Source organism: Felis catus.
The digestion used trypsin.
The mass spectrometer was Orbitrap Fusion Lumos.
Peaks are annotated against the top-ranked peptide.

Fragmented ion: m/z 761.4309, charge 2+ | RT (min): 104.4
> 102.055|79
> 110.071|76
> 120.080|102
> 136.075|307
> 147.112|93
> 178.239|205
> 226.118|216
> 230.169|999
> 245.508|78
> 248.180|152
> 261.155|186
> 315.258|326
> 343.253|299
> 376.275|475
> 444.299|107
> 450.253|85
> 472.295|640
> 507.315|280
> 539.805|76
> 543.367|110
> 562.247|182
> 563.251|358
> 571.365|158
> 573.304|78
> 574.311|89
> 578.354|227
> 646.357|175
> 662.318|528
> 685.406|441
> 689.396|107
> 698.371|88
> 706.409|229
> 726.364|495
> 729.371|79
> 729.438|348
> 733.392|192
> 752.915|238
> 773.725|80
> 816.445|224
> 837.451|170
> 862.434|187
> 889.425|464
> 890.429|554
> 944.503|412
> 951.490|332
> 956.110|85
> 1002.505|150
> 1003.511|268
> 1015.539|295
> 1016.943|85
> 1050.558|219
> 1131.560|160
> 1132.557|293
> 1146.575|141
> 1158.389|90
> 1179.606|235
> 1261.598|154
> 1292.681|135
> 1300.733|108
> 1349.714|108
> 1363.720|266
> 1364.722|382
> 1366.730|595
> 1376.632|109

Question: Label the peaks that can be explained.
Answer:
m/z 376.275: y1
m/z 507.315: y2
m/z 578.354: y3
m/z 706.409: y4
m/z 837.451: y5
m/z 951.490: y6
m/z 1050.558: y7
m/z 1179.606: y8
m/z 343.253: b1
m/z 472.295: b2
m/z 571.365: b3
m/z 685.406: b4
m/z 816.445: b5
m/z 944.503: b6
m/z 1015.539: b7
m/z 1146.575: b8
m/z 315.258: a1
m/z 444.299: a2
m/z 543.367: a3
m/z 752.915: precursor-NH3²⁺
m/z 102.055: imm E
m/z 230.169: whole tag

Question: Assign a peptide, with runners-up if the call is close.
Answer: {"(+229.16)-LEVNMQAMK(+229.16)": "very strong"}

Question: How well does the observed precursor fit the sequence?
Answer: The theoretical value, m/z 761.4303, yields a relative error of +0.8 ppm.

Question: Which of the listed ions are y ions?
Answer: y1, y2, y3, y4, y5, y6, y7 and y8.

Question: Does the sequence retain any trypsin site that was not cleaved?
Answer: No, none.